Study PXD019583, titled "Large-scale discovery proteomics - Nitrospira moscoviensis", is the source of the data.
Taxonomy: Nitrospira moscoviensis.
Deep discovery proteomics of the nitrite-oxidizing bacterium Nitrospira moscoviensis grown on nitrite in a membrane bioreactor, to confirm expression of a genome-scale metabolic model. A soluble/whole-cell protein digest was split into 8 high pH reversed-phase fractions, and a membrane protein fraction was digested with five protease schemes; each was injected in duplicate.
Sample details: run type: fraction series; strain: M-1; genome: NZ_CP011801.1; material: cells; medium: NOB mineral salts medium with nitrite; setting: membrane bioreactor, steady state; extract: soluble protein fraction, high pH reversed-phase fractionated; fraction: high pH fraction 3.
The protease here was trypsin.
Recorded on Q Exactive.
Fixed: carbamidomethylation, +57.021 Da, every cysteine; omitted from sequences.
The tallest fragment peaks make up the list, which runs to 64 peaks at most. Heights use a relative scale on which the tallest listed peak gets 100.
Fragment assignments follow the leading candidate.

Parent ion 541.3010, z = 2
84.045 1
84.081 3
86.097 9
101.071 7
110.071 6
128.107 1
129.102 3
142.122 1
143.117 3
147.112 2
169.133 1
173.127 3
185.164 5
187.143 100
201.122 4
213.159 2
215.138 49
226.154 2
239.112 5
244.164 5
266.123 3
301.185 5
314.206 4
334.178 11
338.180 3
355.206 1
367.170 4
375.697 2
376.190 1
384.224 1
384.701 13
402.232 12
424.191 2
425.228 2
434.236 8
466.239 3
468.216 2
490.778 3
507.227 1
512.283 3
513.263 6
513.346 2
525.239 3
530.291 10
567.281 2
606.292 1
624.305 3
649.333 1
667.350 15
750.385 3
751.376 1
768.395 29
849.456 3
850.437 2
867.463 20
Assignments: 84.045 [imm(Q-NH3)], 84.081 [imm(K-NH3)], 86.097 [imm(L/I)], 101.071 [imm(Q)], 110.071 [imm(H)], 129.102 [y(1)-H2O], 147.112 [y(1)], 173.127 [VT-CO internal], 185.164 [LV-CO internal], 187.143 [a(2)], 201.122 [VT internal], 213.159 [LV internal], 215.138 [b(2)], 226.154 [y(2)-H2O], 239.112 [TH internal], 244.164 [y(2)], 266.123 [HQ internal], 301.185 [y(3)], 314.206 [b(3)], 334.178 [y(6)++], 338.180 [VTH internal], 367.170 [THQ internal], 375.697 [y(7)-H2O++], 376.190 [y(7)-NH3++], 384.224 [y(4)-H2O], 384.701 [y(7)++], 402.232 [y(4)], 424.191 [HQTG internal], 425.228 [y(8)-H2O++], 434.236 [y(8)++], 466.239 [VTHQ internal], 468.216 [THQT internal], 490.778 [y(9)++], 512.283 [y(5)-H2O], 513.263 [y(5)-NH3], 530.291 [y(5)], 649.333 [y(6)-H2O], 667.350 [y(6)], 750.385 [y(7)-H2O], 751.376 [y(7)-NH3], 768.395 [y(7)], 849.456 [y(8)-H2O], 850.437 [y(8)-NH3], 867.463 [y(8)]
Best hit: TLVTHQTGPK, probability 99%
Molecular formula: C47H80N14O15
Monoisotopic mass: 1080.5928 Da
Error: -4.9 ppm
Bonds covered: 9 of 9
Source protein: Succinate--CoA ligase [ADP-forming] subunit beta (sucC, A0A0K2G945)
Precursor neutral mass: 1080.587 Da
Stretches of unproven order: none